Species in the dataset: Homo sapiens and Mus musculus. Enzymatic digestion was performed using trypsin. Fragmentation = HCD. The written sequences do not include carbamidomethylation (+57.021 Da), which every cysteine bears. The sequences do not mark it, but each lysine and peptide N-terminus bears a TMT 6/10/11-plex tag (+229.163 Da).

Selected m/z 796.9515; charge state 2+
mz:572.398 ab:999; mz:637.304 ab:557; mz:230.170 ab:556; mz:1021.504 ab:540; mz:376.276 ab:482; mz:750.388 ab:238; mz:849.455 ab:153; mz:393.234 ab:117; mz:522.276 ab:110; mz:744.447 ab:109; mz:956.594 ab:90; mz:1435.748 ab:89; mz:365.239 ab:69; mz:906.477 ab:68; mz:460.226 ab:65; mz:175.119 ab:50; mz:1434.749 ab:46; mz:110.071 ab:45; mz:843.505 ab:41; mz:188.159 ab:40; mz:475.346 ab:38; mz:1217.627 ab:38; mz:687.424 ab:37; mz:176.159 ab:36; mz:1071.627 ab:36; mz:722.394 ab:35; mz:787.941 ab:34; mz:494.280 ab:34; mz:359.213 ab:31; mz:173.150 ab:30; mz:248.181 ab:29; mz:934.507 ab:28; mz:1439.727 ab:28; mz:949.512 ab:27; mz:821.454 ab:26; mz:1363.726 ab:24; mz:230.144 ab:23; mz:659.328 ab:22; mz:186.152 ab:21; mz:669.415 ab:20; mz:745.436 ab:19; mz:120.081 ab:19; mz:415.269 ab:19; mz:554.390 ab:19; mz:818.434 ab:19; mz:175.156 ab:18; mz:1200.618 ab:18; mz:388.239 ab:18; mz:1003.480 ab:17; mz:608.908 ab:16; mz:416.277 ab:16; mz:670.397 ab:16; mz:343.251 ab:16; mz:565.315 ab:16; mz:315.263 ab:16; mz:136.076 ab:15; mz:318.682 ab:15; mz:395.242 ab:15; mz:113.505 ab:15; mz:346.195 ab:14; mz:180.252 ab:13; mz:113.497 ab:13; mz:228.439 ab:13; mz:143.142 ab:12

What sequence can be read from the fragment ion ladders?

Precursor neutral mass is 1591.888 Da (m/z 796.9515, charge state 2+).

y series (read from the C-terminus; start 19.018, water plus a proton):
y1 376.276: +357.258 = K(+229.16)
y2 475.346: +99.070 = V
y3 572.398: +97.052 = P
y4 687.424: +115.026 = D
y5 744.447: +57.023 = G
y7 956.594: +212.147 = a gap that could be L/I + V
y8 1071.627: +115.033 = D
Delta (MH+ - last y): 521.27 = a gap that could be E + Y, after taking off the terminal +229.16

Here is the b series, read from the N-terminus and starting from a proton (1.007):
b1 393.234: +392.227 = Y with the terminal +229.16
b2 522.276: +129.042 = E
b3 637.304: +115.028 = D
b4 750.388: +113.084 = L/I
b5 849.455: +99.067 = V
b6 906.477: +57.022 = G
b7 1021.504: +115.027 = D
b9 1217.627: +196.123 = a gap that could be P + V
Step from the last b ion to MH+ less water: 357.26 = K(+229.16)

The match is the peptide YEDLVGDPVK. Its calculated mass is 1591.886 Da. These steps cannot tell L from I.

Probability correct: 0.99
Annotation: 572.398 [y3], 637.304 [b3], 230.170 [whole tag], 1021.504 [b7], 376.276 [y1], 750.388 [b4], 849.455 [b5], 393.234 [b1], 522.276 [b2], 744.447 [y5], 956.594 [y7], 365.239 [a1], 906.477 [b6], 475.346 [y2], 1217.627 [b9], 687.424 [y4], 1071.627 [y8], 722.394 [a4], 787.941 [precursor-H2O^2+], 494.280 [a2], 669.415 [y4-H2O], 554.390 [y3-H2O], 670.397 [y4-NH3], 136.076 [immonium Y]